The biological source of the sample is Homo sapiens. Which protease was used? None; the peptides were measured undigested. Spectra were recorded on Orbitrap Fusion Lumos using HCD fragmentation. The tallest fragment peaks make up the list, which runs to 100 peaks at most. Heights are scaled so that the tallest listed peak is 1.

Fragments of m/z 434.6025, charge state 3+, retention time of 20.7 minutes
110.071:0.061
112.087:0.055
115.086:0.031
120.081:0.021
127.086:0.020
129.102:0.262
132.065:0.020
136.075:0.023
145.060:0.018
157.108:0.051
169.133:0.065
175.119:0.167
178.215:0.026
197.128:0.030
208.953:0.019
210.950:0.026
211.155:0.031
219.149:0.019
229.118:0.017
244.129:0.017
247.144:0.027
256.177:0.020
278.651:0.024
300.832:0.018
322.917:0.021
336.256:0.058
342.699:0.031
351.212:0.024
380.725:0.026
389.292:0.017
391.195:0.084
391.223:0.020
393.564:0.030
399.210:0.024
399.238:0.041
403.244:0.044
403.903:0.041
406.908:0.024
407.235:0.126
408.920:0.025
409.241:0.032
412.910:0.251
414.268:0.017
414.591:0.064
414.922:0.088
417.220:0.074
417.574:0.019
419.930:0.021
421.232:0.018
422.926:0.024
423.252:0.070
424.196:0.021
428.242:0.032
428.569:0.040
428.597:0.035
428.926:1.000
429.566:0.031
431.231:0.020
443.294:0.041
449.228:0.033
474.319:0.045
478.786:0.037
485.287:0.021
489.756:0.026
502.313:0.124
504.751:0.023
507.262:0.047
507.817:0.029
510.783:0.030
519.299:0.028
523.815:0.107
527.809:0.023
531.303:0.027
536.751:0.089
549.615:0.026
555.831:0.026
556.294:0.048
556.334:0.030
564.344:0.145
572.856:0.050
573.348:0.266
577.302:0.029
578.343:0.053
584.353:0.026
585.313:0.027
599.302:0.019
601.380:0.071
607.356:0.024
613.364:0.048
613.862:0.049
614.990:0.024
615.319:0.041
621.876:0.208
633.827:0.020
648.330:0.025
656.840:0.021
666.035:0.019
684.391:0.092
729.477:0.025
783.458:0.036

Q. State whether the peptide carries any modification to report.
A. No, there is none to report.

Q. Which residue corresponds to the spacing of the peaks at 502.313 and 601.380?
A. The difference is 99.067, which corresponds to valine (V), residue mass 99.068.

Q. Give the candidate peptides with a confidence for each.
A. RVFVVKRQNR
Confidence in the match: 99%
Other candidates: none in contention

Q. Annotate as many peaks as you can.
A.
112.087,Imm-R-NH3
120.081,b2-NH3²⁺
157.108,y1-H2O
175.119,y1
219.149,VF-CO internal
247.144,VF internal
256.177,b2
278.651,y4-NH3²⁺
342.699,y5-NH3²⁺
351.212,y5²⁺
399.210,y3-H2O
403.244,b3
417.220,y3
428.597,precursor-H2O³⁺
428.926,precursor-NH3³⁺
443.294,b7²⁺
474.319,a4
485.287,b4-NH3
502.313,b4
523.815,y8²⁺
555.831,b9-NH3²⁺
556.294,y4-NH3
556.334,b9-NH3²⁺+i
564.344,b9²⁺
573.348,y9²⁺
584.353,b5-NH3
601.380,b5
684.391,y5-NH3
729.477,b6
783.458,y6-NH3

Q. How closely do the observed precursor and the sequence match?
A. The calculated value is m/z 434.6020, and the resulting error is +1.3 ppm.

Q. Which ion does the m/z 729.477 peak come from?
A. The peak at m/z 729.477 is assigned to b6, which represents the first 6 residues (RVFVVK), charge 1+.

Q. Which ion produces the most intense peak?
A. m/z 428.926, ion precursor-NH3³⁺, the whole peptide after loss of ammonia.